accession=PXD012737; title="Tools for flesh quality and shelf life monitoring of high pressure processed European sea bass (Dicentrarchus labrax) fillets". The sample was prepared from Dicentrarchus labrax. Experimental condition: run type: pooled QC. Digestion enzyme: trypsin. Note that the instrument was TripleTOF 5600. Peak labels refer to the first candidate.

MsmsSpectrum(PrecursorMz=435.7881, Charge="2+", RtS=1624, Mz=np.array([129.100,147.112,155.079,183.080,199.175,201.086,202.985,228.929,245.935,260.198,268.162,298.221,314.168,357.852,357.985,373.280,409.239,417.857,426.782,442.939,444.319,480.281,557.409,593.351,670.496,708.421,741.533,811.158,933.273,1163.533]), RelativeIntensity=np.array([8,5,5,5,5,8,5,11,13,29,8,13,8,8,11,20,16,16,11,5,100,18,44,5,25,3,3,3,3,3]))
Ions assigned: 147.112 y1, 260.198 y2, 373.280 y3, 444.319 y4, 557.409 y5, 670.496 y6, 741.533 y7, 201.086 b2, 314.168 b3, 183.080 b2-H2O, 409.239 b4-H2O, 480.281 b5-H2O, 426.782 precursor-H2O^2
Ranking: {"EALLAILK": "secure"}
Modified residues: none
Theoretical neutral mass: 869.5586 Da
Error: +3.5 ppm
Share of listed intensity explained: 70%
Stretches of unproven order: none